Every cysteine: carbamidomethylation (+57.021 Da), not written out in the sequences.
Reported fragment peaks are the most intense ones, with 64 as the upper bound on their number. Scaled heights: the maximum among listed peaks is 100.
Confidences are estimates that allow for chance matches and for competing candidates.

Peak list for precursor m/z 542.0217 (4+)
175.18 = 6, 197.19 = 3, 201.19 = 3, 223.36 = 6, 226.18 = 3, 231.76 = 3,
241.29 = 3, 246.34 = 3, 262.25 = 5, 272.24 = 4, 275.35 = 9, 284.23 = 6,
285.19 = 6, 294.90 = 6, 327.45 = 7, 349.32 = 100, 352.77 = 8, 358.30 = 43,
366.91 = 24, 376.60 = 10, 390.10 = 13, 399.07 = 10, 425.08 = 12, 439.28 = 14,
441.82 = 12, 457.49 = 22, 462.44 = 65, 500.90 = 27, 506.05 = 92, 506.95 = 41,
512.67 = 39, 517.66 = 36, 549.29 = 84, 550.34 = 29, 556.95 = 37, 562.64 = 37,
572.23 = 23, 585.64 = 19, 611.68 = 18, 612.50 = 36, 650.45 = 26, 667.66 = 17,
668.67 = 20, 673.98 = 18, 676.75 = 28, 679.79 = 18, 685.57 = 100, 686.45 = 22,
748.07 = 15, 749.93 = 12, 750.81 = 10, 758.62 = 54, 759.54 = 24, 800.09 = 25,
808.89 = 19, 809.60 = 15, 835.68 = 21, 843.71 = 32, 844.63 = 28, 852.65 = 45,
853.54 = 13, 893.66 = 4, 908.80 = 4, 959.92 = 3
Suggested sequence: KKTFSGM[Oxidation]PIHENETSISSR
P(correct): 99%
Mass error: -0.3 ppm | Intensity explained: 50% | Bonds covered: 7 of 18 | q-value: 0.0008 | Precursor neutral mass: 2164.058 Da | Stretches of unproven order: K1-T3, F4-M7, P8-E13, S18-R19
What each peak is:
m/z 231.76: y4^2+
m/z 262.25: y2
m/z 275.35: y5^2+
m/z 349.32: y3
m/z 358.30: b3
m/z 399.07: b7^2+
m/z 425.08: y11^3+ or b11^3+
m/z 462.44: y4
m/z 506.05: b13^3+
m/z 549.29: y5
m/z 550.34: y5 iso1
m/z 650.45: y6
m/z 685.57: y12^2+
m/z 758.62: b13^2+
m/z 800.09: b14-H2O^2+
m/z 808.89: b14^2+
m/z 843.71: b15-H2O^2+
m/z 852.65: b15^2+

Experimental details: Sample origin: Gallus gallus. The enzyme used for digestion was trypsin. Instrument for these spectra: LTQ Orbitrap Velos. Fragments were measured at unit resolution, so match them within 0.5 m/z.